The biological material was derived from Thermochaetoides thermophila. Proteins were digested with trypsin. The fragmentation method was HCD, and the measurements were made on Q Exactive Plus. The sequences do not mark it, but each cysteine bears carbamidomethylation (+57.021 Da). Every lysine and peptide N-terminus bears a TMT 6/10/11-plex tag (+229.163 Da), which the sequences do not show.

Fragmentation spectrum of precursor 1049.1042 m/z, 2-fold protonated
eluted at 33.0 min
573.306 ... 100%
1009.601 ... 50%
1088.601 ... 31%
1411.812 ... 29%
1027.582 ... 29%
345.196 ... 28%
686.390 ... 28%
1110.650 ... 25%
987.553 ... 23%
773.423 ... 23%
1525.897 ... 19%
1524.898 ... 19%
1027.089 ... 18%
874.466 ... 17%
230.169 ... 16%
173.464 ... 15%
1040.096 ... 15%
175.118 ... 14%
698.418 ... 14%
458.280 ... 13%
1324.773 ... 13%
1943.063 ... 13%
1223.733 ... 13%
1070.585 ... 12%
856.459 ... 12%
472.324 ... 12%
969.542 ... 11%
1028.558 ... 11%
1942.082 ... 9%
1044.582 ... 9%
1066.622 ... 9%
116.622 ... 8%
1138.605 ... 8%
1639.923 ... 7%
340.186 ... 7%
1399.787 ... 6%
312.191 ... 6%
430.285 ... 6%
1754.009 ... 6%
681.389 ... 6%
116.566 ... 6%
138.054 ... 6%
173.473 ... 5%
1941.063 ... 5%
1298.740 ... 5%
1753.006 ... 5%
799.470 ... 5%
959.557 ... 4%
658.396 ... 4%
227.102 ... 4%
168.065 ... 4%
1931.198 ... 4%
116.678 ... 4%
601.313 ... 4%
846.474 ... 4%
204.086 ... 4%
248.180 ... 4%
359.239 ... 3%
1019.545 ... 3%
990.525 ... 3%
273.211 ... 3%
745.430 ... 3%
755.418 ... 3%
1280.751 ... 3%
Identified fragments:
573.306 b3
1009.601 y9
1088.601 b8
1411.812 y13
345.196 b1
686.390 b4
1110.650 y10
987.553 b7
773.423 b5
1525.897 y14 isotope
1524.898 y14
874.466 b6
230.169 whole tag
1040.096 precursor-18^2+
175.118 y1
698.418 y6
458.280 b2
1324.773 y12
1223.733 y11
1070.585 b8-18
856.459 b6-18
472.324 y4
969.542 b7-18
1639.923 y15
340.186 int PEI
1399.787 b11
312.191 int LTP
430.285 a2
1754.009 y16 isotope
681.389 y6-17
1298.740 b10
1753.006 y16
799.470 y7
959.557 a7
658.396 a4
227.102 int PE
846.474 a6
359.239 y3
745.430 a5
755.418 b5-18
Proposed peptides: {"DLDISTLTPLTPEIIAR": "99%"}
Mods: only the fixed ones
Chemical formula: C91[13C]4H162N21[15N]O30
Monoisotopic mass: 2096.1932 Da
Matched intensity: 77%
Protein's organism: Chaetomium thermophilum
Order not shown by the fragments: P9-L10, P12-E13, I15-A16